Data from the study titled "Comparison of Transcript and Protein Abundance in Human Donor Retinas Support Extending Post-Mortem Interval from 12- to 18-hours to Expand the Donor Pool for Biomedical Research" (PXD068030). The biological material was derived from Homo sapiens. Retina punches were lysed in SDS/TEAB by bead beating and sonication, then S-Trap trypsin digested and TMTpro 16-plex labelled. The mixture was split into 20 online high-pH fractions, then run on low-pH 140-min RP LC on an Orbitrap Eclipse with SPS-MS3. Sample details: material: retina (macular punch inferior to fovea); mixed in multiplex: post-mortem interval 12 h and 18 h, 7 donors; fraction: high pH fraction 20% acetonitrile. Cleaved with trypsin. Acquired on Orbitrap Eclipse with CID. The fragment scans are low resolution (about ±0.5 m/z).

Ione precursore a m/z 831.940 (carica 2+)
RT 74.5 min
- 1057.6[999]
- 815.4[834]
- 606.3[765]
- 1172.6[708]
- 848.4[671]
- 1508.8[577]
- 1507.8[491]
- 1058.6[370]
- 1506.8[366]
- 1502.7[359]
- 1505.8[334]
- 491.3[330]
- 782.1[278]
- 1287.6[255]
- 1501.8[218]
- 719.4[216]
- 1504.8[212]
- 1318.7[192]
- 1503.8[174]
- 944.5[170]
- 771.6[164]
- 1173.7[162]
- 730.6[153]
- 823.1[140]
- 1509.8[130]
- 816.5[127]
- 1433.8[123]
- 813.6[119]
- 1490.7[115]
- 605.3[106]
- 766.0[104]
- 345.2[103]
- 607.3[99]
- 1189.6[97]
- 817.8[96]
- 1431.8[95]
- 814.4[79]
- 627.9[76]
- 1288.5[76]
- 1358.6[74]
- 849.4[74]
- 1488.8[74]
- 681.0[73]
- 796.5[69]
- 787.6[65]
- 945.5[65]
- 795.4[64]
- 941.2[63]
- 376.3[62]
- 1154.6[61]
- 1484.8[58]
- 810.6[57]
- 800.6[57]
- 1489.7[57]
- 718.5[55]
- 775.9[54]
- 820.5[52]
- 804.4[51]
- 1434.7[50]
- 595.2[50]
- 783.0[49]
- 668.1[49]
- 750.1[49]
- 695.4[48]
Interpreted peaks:
345.2 y3 +LGR
605.3 y5 +ME
718.5 y6 +I
815.4 y7 +P
944.5 y8 +E
1057.6 y9 +L
1172.6 y10 +D
1287.6 y11 +D
376.3 b1 +[+304.2071]-A
491.3 b2 +D
606.3 b3 +D
719.4 b4 +L
848.4 b5 +E
945.5 b6 +P
1189.6 b8 +IM
1318.7 b9 +E
1431.8 b10 +L
1488.8 b11 +G
1154.6 y10-H2O
820.5 a5
823.1 p-H2O++
607.3 b3 iso1
816.5 y7 iso1
849.4 b5 iso1
1173.7 y10 iso1
1288.5 y11 iso1
1489.7 b11 iso1
What it could be: {"[+304.2071]-ADDLEPIMELGR": 0.99}
Chemical formula: C65[13C]7H120N16[15N]2O24S
Calculated monoisotopic mass: 1661.8619 Da
Matched intensity: 55%
Cleavages seen: 11 of 11
Protein match: Dual specificity mitogen-activated protein kinase kinase 6 (MAP2K6, P52564)
Taxon: Homo sapiens
Measured neutral mass: 1661.865 Da
Order taken from the database: none